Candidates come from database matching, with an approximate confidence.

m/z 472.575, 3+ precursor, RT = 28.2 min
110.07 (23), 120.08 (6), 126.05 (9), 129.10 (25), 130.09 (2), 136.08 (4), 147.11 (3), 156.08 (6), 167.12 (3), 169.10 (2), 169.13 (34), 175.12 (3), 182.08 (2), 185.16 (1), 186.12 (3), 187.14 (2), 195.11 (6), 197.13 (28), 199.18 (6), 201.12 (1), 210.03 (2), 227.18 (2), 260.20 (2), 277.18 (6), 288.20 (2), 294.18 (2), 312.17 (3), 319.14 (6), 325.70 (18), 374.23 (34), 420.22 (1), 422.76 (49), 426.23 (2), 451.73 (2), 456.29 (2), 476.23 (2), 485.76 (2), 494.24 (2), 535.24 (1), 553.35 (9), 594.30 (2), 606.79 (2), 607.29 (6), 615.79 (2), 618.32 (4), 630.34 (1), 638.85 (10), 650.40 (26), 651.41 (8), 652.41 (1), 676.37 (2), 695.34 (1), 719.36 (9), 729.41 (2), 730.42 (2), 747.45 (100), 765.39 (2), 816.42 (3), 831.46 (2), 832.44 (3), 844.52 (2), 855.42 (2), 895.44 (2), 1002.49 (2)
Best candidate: GKQEAHFSLVHY
Confidence: 85%
Runners-up: something else 15%
Mods: none | Chemical formula: C65H94N18O18 | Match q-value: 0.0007 | Precursor neutral mass: 1414.703 Da | Peptide ends: one end was not made by the enzyme | Order not fixed by the main ion series: G1-K2, Q3-A5, S8-V10
Fragment assignments: y1 182.08; y2 319.14; y5 618.32; y6 765.39; y7^2+ 451.73; y10^2+ 615.79; b2 186.12; y10-H2O^2+ 606.79; y10-NH3^2+ 607.29; b2-NH3 169.10; immonium H 110.07; immonium F 120.08; immonium Y 136.08

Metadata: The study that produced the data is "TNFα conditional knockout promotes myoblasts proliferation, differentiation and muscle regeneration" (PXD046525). The sample was obtained from Mus musculus. The sample: material: primary myoblasts; genotype: floxed control (Tnf flox); time: 2 days differentiation; extract: nuclear protein fraction. Proteins were subjected to digestion with trypsin. Acquisition details: instrument Orbitrap Exploris 480, fragmentation HCD.